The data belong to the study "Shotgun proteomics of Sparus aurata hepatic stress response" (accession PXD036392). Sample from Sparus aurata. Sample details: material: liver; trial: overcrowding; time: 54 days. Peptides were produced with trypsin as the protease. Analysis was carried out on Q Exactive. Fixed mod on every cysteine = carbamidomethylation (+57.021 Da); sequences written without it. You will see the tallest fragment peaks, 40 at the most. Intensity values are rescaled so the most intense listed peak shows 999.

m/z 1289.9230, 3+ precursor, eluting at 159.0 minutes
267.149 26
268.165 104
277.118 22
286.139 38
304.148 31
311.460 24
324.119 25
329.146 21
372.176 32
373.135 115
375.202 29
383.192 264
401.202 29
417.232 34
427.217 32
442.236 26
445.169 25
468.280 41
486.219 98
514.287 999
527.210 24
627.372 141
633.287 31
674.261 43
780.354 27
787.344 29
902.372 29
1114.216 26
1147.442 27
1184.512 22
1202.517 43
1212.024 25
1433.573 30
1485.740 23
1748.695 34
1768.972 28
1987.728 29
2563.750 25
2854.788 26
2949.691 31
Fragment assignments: y3 304.15 | y4 417.23 | y5 514.29 | y6 627.37 | b4 329.15 | b7 674.26 | b8 787.34 | b9 902.37 | b12 1202.52 | y3-H2O 286.14 | b6-H2O 527.21 | b12-H2O 1184.51 | int. PLG 268.17 | int. EF 277.12 | int. EEI 372.18 | int. NEE 373.14 | int. FIN 375.20 | int. PLGD 383.19 | int. WEE 445.17 | int. INEE 486.22
Best candidate: GGVDTDELDSNVDDWEEETIEFFINEEIIPLGDL
Conf.: 0.90
Runners-up: none found
Mods: none; Formula: C170H251N37O66; Theoretical neutral mass: 3866.7422 Da; Bond coverage: 9 of 33; From protein: Eukaryotic translation initiation factor 3 subunit B (EIF3B, A0A671UUP7); Protein positions: 661-694; Protein's organism: Sparus aurata; Observed mass: 3866.747 Da